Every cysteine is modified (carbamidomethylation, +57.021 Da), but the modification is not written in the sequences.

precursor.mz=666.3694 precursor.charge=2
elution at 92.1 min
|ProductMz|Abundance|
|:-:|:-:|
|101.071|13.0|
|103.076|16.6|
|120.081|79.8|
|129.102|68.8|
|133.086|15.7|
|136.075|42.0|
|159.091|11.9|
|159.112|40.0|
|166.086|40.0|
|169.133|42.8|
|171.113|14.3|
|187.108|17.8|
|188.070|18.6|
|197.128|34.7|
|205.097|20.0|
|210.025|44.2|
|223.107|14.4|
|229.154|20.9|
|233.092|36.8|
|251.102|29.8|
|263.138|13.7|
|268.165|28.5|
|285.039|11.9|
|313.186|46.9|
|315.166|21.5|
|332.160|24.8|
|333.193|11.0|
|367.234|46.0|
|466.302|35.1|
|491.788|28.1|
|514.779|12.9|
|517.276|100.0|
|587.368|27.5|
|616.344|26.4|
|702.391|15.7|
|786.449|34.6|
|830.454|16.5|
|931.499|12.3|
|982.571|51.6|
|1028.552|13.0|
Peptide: YSVPVAVVPSKW
Estimated probability: 0.99
PTMs: none
Chemical formula: C65H98N14O16
Calculated mass: 1330.7285 Da
Precursor mass error: -3.2 ppm
Intensity explained: 49%
Backbone bonds with an ion: 7 of 11
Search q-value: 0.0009
From protein: Guided entry of tail-anchored proteins factor 1 (GET1, O00258)
Residues: 124-135
Residues whose order the peaks leave open: Y1-S2, P4-V5, A6-V7, P9-S10
Peaks accounted for: y4+ at 517.276; y9+ at 982.571; internal PSK at 313.186; internal VPVA at 367.234; imm Y at 136.075; b2-H2O+ at 233.092; internal PVAVV at 466.302; y7+ at 786.449; b2+ at 251.102; internal PVA at 268.165; y9++ at 491.788; y5+ at 616.344; b3-H2O+ at 332.160; y1+ at 205.097; a2+ at 223.107; imm W at 159.091; y2+ at 333.193

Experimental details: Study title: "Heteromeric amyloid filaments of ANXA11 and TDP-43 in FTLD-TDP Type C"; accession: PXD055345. The sample analysed here came from Homo sapiens. Recorded for this sample: material: prefrontal cortex, sarkosyl-insoluble filament extract; clinical group: FTLD-TDP type C; extract: sarkosyl-insoluble, chymotrypsin digest; fraction: 1. The protease used was chymotrypsin. Note that the data were acquired on Q Exactive Plus with HCD fragmentation.